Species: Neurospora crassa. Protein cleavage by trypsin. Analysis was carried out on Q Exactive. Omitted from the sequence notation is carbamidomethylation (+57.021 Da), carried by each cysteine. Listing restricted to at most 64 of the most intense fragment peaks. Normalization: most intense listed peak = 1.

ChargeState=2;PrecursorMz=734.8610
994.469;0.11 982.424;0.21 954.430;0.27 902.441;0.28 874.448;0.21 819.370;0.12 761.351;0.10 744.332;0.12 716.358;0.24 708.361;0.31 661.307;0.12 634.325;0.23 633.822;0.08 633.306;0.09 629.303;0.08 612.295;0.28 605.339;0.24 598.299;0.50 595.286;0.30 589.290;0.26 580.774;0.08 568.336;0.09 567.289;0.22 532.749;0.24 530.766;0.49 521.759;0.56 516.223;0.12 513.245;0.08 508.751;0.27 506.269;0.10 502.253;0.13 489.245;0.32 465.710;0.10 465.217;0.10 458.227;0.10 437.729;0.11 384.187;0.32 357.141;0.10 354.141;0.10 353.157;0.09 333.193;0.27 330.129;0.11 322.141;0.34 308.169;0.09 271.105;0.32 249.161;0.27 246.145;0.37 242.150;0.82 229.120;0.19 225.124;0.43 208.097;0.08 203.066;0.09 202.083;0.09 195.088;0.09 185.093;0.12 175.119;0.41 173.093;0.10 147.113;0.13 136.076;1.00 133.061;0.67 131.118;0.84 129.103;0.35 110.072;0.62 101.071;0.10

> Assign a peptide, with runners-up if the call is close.
LQTDHIGHTGYIN
Confidence: 99%

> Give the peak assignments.
133.061 = y1 +N, 246.145 = y2 +I, 761.351 = y7, 874.448 = y8 +I, 437.729 = y8²⁺, 242.150 = b2 +LQ, 458.227 = b4 +TD, 595.286 = b5 +H, 708.361 = b6 +I, 902.441 = b8 +GH, 502.253 = b9²⁺ +T, 530.766 = b10²⁺ +G, 612.295 = b11²⁺ +Y, 229.120 = y2-NH3, 744.332 = y7-NH3, 994.469 = y9-NH3, 225.124 = b2-NH3, 521.759 = b10-H2O²⁺, 567.289 = a5, 195.088 = internal-GH, 322.141 = internal-TGY, 353.157 = internal-GHTG, 354.141 = internal-TDH, 101.071 = Imm-Q, 110.072 = Imm-H, 136.076 = Imm-Y

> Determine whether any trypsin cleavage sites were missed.
Missed cleavages: none.

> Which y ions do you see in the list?
y1, y2, y7 and y8.

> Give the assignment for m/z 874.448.
Peak m/z 874.448 -> y8: the last 8 residues (IGHTGYIN), charge 1+.

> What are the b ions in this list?
b2, b4, b5, b6, b8, b9, b10 and b11.